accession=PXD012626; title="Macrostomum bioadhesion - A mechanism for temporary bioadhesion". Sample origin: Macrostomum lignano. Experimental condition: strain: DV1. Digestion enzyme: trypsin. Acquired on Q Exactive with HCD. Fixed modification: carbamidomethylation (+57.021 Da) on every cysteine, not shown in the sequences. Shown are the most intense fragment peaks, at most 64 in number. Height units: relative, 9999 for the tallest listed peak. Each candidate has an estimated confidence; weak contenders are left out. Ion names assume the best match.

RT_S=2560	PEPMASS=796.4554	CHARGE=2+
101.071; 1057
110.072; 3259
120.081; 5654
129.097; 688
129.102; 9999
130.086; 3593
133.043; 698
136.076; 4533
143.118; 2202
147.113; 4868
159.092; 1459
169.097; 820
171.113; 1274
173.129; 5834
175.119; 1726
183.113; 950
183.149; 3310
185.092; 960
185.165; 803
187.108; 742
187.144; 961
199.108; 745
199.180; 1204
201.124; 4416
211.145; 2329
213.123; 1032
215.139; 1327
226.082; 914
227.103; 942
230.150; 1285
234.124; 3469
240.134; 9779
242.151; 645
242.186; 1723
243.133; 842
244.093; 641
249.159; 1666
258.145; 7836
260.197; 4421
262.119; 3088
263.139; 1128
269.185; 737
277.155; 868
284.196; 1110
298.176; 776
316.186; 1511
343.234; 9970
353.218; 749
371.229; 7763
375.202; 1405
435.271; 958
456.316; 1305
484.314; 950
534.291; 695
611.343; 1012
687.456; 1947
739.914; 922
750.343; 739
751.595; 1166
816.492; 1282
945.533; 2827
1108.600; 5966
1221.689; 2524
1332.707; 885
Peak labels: y1+ +K 147.113, y2+ +L 260.197, y6+ 687.456, y7+ +E 816.492, y8+ +E 945.533, y9+ +Y 1108.600, y10+ +I 1221.689, y10++ 611.343, y13++ +SGL 739.914, b2+ +IS 201.124, b3+ +G 258.145, b4+ +L 371.229, b5+ +I 484.314, b12+ 1332.707, y1-H2O+ 129.102, y1-NH3+ 130.086, y2-H2O+ 242.186, b2-H2O+ 183.113, b3-H2O+ 240.134, b4-H2O+ 353.218, a2+ 173.129, a3+ 230.150, a4+ 343.234, a5+ 456.316, internal GL-CO 143.118, internal GL 171.113, internal IY-CO 249.159, internal IY 277.155, internal GLI 284.196, Y immonium 136.076
Best candidate: ISGLIYEETRAVLK
Confidence in the match: very strong
Modified residues: none
Formula: C72H122N18O22
Precursor mass error: -1.2 ppm
Explained intensity: 68%
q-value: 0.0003
Residues the ladder does not order: T9-V12